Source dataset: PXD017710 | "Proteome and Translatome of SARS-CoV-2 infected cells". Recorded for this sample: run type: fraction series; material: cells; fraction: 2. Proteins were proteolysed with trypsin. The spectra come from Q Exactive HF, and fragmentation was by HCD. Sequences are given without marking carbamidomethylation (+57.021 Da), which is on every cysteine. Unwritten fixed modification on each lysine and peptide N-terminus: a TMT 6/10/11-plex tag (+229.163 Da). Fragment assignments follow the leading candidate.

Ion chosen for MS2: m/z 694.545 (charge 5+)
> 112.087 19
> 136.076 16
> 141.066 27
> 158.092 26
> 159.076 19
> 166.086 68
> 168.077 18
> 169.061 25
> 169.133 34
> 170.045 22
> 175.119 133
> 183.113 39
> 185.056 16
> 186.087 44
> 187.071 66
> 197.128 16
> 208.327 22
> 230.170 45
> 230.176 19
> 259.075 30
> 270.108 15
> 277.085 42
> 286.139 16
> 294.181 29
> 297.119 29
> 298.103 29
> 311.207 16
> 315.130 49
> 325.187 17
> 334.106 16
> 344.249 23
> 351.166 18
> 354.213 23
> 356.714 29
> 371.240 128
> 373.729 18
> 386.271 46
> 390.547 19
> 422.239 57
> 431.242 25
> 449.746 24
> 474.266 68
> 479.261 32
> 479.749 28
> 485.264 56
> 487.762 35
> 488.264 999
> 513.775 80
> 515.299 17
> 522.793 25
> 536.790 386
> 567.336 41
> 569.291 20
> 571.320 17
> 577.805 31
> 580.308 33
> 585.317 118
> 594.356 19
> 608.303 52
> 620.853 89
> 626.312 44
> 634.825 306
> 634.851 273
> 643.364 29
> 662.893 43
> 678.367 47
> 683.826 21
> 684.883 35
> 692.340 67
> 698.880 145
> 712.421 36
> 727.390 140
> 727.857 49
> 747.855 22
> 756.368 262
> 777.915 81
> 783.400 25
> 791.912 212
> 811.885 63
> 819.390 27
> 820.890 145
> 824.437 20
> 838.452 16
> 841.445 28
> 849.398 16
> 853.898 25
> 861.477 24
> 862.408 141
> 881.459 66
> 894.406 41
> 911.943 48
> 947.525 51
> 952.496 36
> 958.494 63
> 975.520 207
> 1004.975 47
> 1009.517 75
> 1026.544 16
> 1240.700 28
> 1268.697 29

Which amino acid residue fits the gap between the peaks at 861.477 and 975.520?
The residue mass of asparagine (N) is 114.043, which matches the gap of 114.043.

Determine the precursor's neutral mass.
3467.689 Da, obtained as 5 × (m/z − 1.00728).

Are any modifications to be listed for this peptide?
Yes, this peptide has oxidation on M14.

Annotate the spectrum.
| m/z | ion |
|---|---|
| 175.119 | y(1) |
| 371.240 | y(3) |
| 712.421 | y(6) |
| 356.714 | y(6) 2+ |
| 449.746 | y(8) 2+ |
| 485.264 | y(9) 2+ |
| 1026.544 | y(10) |
| 513.775 | y(10) 2+ |
| 577.805 | y(11) 2+ |
| 634.825 | y(12) 2+ |
| 692.340 | y(13) 2+ |
| 727.857 | y(14) 2+ |
| 756.368 | y(15) 2+ |
| 820.890 | y(16) 2+ |
| 894.406 | y(17) 2+ |
| 386.271 | b(1) |
| 861.477 | b(5) |
| 431.242 | b(5) 2+ |
| 975.520 | b(6) |
| 488.264 | b(6) 2+ |
| 536.790 | b(7) 2+ |
| 585.317 | b(8) 2+ |
| 1268.697 | b(9) |
| 634.851 | b(9) 2+ |
| 698.880 | b(10) 2+ |
| 727.390 | b(11) 2+ |
| 791.912 | b(12) 2+ |
| 841.445 | b(13) 2+ |
| 158.092 | y(1)-NH3 |
| 354.213 | y(3)-NH3 |
| 567.336 | y(5)-NH3 |
| 824.437 | y(7)-NH3 |
| 881.459 | y(8)-NH3 |
| 952.496 | y(9)-NH3 |
| 1009.517 | y(10)-NH3 |
| 569.291 | y(11)-NH3 2+ |
| 626.312 | y(12)-NH3 2+ |
| 683.826 | y(13)-NH3 2+ |
| 747.855 | y(15)-NH3 2+ |
| 811.885 | y(16)-H2O 2+ |
| 862.408 | y(17)-CH4SO 2+ |
| 594.356 | b(3)-NH3 |
| 422.239 | b(5)-H2O 2+ |
| 958.494 | b(6)-NH3 |
| 479.261 | b(6)-H2O 2+ |
| 479.749 | b(6)-NH3 2+ |
| 783.400 | b(12)-NH3 2+ |
| 947.525 | a(6) |
| 1240.700 | a(9) |
| 159.076 | internal GE-CO |
| 169.061 | internal GE-H2O |
| 169.133 | internal PV-CO |
| 186.087 | internal QG |
| 187.071 | internal GE |
| 197.128 | internal PV |
| 259.075 | internal M[Oxidation]E-H2O |
| 277.085 | internal M[Oxidation]E |
| 286.139 | internal GEV |
| 294.181 | internal PPV |
| 297.119 | internal QGE-H2O |
| 315.130 | internal QGE |
| 325.187 | internal PVQ |
| 334.106 | internal M[Oxidation]EG |
| 608.303 | internal PPVQGE |
| 112.087 | Imm-R-NH3 |
| 136.076 | Imm-Y |
| 230.170 | cleaved tag |

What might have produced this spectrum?
RPQYSNPPVQGEVM[Oxidation]EGADNQGAGEQGRPVR
Confidence: very strong

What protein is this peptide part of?
Y-box-binding protein 1 (YBX1, P67809), residues 205 to 234.

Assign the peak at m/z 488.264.
The signal at m/z 488.264 is annotated b(6) 2+: the first 6 residues (RPQYSN), charge 2+.

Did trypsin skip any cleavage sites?
None present.